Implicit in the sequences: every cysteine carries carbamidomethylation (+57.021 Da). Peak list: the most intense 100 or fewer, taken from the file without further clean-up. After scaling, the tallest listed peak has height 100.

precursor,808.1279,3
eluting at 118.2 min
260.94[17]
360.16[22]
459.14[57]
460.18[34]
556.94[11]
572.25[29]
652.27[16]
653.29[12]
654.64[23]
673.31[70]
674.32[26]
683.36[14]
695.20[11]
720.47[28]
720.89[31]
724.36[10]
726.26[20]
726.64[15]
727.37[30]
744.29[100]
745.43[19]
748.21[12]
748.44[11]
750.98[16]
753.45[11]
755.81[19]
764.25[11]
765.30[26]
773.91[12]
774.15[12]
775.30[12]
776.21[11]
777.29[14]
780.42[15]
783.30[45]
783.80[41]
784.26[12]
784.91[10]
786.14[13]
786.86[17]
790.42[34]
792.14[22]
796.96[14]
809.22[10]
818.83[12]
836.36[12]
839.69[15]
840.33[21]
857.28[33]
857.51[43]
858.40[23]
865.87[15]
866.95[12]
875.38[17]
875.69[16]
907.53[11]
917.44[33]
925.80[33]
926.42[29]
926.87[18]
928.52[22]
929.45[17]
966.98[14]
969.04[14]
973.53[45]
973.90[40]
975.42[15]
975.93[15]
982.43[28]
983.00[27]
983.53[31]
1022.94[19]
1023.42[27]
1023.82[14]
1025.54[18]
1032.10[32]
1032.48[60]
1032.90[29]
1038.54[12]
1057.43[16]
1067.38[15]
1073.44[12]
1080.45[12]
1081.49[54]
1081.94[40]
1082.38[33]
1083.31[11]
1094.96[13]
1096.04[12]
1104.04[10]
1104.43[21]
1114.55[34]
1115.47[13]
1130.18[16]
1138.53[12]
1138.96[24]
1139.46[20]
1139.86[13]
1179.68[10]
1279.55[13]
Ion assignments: 360.16 is y3; 459.14 is y4; 572.25 is y5; 652.27 is b6; 673.31 is y6; 674.32 is y6+i; 683.36 is b13(2+); 727.37 is y7-NH3; 744.29 is y7; 745.43 is y7+i; 783.30 is b15(2+); 836.36 is b8; 840.33 is b16(2+) or y8-NH3; 857.51 is y8; 858.40 is y8+i; 875.38 is b17(2+); 925.80 is b18(2+); 928.52 is y9; 929.45 is y9+i; 973.53 is b19-H2O(2+); 982.43 is b19(2+); 1032.48 is b20(2+); 1057.43 is y10; 1080.45 is b10; 1081.49 is b21(2+); 1104.04 is y21(2+); 1114.55 is y11; 1115.47 is y11+i; 1138.53 is b22(2+); 1179.68 is b11
Proposed peptide: SKPLLIIAEDVEGEALATLVVNK (0.99)
Molecular formula: C109H188N26O35; Calculated mass: 2421.3730 Da; Intensity explained: 41%; Termini: one end was not made by the enzyme; Residues the ladder does not order: S1-K2, P3-I6, I7-A8, E9-D10

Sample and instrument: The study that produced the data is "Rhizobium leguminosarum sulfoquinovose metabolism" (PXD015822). Sample: Rhizobium cf. leguminosarum. Conditions of this sample: material: whole cell lysate; treatment: sulfoquinovose. enzyme=trypsin. Mass spectrometer LTQ Orbitrap Elite, fragmentation CID. MS2 resolution: low (0.5 m/z tolerance).